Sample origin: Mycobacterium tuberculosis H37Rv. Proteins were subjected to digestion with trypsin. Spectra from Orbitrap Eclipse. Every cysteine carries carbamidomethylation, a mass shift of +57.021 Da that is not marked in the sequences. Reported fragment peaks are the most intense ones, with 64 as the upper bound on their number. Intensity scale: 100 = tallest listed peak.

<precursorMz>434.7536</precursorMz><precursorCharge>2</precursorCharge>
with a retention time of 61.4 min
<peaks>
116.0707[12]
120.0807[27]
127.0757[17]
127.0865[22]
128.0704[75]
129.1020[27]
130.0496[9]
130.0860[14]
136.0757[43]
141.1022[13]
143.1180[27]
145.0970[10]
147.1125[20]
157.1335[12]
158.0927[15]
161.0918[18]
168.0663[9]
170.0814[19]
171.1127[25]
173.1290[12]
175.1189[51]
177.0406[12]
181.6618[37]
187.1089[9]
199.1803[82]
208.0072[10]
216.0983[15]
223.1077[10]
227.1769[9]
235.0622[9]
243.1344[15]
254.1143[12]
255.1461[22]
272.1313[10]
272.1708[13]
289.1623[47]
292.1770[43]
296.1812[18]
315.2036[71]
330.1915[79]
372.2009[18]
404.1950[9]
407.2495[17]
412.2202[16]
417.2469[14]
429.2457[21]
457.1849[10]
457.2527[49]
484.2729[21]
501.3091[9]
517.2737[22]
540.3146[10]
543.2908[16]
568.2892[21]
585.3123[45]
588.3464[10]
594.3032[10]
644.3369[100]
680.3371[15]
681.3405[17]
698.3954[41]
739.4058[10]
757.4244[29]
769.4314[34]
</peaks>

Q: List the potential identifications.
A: VALQANPR
Match confidence: 99%

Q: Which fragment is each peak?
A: 175.1189 -> y1 | 457.2527 -> y4 | 585.3123 -> y5 | 698.3954 -> y6 | 769.4314 -> y7 | 143.1180 -> a2 | 171.1127 -> b2 | 255.1461 -> y2-NH3 | 568.2892 -> y5-NH3 | 158.0927 -> y1-NH3 | 272.1708 -> y2

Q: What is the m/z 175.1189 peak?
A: It is y1 at m/z 175.1189: the last residue (R), charge 1+.

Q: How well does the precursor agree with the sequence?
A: The mass error is 0.0 ppm, as the calculated m/z is 434.7536.